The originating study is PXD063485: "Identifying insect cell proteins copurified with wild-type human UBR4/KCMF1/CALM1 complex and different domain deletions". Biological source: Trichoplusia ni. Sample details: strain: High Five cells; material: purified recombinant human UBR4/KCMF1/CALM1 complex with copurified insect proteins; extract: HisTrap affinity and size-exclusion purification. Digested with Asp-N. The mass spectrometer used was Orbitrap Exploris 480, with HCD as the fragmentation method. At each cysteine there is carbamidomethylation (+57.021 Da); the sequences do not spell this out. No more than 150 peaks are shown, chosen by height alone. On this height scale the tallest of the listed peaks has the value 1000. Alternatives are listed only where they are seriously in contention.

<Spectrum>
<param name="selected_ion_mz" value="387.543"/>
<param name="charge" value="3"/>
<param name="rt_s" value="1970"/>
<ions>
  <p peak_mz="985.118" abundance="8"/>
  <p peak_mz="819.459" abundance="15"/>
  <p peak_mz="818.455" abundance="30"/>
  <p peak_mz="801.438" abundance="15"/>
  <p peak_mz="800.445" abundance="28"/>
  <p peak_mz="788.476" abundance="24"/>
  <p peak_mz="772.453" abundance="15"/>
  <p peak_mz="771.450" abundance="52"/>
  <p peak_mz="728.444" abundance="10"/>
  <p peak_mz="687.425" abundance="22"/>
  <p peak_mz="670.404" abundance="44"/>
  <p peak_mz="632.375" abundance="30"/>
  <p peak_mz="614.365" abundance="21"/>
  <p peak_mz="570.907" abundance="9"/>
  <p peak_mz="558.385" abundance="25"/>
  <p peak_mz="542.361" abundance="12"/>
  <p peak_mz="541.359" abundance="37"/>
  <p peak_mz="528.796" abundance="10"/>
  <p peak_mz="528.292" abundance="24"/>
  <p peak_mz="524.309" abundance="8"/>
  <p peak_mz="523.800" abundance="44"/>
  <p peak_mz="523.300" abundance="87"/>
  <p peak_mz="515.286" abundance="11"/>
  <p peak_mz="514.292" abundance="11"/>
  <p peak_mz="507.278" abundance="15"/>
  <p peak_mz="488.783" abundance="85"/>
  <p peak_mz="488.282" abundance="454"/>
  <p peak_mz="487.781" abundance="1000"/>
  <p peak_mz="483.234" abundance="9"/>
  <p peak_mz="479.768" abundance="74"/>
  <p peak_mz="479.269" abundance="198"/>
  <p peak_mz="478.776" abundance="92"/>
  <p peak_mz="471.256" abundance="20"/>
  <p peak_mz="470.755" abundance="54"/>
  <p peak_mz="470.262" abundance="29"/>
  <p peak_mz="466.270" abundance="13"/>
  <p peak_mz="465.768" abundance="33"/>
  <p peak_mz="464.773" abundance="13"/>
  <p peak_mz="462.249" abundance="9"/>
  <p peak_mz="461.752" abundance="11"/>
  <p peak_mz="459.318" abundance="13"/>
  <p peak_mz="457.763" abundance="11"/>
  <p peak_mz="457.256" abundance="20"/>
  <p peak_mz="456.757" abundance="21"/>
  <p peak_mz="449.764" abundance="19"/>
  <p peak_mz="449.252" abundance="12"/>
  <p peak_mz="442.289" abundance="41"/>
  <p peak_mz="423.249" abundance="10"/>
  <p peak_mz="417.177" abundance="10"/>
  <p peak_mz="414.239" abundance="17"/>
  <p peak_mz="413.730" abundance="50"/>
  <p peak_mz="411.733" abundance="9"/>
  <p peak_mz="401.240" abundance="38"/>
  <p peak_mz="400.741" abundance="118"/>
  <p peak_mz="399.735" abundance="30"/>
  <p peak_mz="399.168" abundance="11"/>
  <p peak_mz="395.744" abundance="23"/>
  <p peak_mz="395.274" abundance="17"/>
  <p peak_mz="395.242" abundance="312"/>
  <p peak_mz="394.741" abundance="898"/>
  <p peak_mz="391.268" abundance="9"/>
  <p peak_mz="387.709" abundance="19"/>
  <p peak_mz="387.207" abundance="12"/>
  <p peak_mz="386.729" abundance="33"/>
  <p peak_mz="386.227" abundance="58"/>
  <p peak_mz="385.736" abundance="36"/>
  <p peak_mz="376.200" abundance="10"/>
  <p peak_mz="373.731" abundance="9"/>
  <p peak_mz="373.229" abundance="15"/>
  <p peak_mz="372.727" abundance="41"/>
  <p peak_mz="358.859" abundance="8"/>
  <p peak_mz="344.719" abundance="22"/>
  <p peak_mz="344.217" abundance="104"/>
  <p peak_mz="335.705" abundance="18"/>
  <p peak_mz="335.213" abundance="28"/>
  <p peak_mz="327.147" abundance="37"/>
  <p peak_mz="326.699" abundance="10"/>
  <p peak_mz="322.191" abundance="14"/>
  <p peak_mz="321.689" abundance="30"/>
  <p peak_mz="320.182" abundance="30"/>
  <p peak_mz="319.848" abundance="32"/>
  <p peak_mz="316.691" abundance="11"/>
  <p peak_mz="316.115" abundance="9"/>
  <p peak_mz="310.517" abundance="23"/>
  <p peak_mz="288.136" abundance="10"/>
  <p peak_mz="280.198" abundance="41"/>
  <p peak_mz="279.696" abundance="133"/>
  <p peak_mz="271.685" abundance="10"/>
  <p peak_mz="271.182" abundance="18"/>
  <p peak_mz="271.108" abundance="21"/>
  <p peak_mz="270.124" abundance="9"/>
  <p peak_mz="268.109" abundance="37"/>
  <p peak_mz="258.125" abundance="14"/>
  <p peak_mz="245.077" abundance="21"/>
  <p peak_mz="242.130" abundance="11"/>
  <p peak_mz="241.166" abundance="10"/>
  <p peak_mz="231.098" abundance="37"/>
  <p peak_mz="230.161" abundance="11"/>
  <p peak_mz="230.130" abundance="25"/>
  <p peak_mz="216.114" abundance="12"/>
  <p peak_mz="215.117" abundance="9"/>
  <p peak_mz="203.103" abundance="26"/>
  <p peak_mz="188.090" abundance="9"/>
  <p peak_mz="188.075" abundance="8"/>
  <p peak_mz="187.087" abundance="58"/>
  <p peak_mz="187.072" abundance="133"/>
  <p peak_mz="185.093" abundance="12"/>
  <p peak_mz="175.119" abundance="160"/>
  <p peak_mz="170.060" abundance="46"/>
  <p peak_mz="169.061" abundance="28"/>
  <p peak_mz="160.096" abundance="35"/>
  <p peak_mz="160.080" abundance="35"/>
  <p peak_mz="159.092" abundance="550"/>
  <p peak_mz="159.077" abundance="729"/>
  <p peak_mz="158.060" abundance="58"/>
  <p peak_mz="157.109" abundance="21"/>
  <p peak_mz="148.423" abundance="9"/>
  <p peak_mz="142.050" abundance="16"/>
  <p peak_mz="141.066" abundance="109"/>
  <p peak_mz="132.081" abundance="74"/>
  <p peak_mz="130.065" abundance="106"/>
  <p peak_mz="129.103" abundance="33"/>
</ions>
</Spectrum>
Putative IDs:
  DAWTEVKRR (confident, 99%)
Formula: C50H81N17O15
Monoisotopic mass: 1159.6098 Da
Intensity explained: 76%
Backbone bonds with an ion: 7 of 8
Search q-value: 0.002
Protein: La-related protein 1-like (LOC113508673, A0A7E5X2W4)
Species: Trichoplusia ni
Residues the ladder does not order: K7-R8
Annotated peaks: [(157.11, "y1-H2O"), (159.08, "a2"), (159.09, "immonium W"), (160.08, "a2 isotope"), (160.10, "immonium W isotope"), (169.06, "b2-H2O"), (175.12, "y1"), (187.07, "b2"), (188.08, "b2 isotope"), (203.10, "internal TE-CO"), (230.13, "internal AW-CO"), (230.16, "y3++"), (231.10, "internal TE"), (258.13, "internal AW"), (270.12, "internal WT-H2O"), (271.18, "y4-NH3++"), (271.69, "y4-NH3++ isotope"), (279.70, "y4++"), (280.20, "y4++ isotope"), (288.14, "internal WT"), (335.21, "y5-H2O++"), (335.71, "y5-NH3++"), (344.22, "y5++"), (344.72, "y5++ isotope"), (385.74, "y6-H2O++"), (394.74, "y6++"), (395.24, "y6++ isotope"), (395.74, "y6++ 2nd isotope"), (399.17, "internal WTE-H2O"), (417.18, "internal WTE"), (442.29, "y3-NH3"), (459.32, "y3"), (478.78, "y7-H2O++"), (479.27, "y7-NH3++"), (479.77, "y7-NH3++ isotope"), (487.78, "y7++"), (488.28, "y7++ isotope"), (488.78, "y7++ 2nd isotope"), (514.29, "y8-H2O++"), (523.30, "y8++"), (523.80, "y8++ isotope"), (541.36, "y4-NH3"), (542.36, "y4-NH3 isotope"), (558.39, "y4"), (670.40, "y5-NH3"), (687.43, "y5"), (771.45, "y6-NH3"), (772.45, "y6-NH3 isotope"), (788.48, "y6")]